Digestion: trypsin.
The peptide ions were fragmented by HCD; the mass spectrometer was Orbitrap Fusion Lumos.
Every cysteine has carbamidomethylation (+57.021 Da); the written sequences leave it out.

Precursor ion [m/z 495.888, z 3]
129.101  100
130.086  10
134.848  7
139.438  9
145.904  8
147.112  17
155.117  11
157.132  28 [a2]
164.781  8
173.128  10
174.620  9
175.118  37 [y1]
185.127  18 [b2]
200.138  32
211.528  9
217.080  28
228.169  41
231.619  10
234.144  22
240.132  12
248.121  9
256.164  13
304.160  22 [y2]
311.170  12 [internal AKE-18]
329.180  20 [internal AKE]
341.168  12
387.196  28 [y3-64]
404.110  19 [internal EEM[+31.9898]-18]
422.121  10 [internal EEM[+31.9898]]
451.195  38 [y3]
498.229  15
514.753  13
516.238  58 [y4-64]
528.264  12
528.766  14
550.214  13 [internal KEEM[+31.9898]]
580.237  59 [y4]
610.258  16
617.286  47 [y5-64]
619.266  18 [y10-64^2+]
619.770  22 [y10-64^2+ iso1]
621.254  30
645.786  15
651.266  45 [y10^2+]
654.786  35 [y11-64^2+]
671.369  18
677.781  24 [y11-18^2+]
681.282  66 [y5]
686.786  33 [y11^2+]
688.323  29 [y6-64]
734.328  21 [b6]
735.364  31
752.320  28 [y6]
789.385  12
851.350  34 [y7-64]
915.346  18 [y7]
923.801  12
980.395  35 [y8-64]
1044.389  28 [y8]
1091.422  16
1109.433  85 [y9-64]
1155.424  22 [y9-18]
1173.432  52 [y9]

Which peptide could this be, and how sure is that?
IAKEEM[+31.9898]ATEM[+15.9949]ER
Confidence: 0.90
Next best: none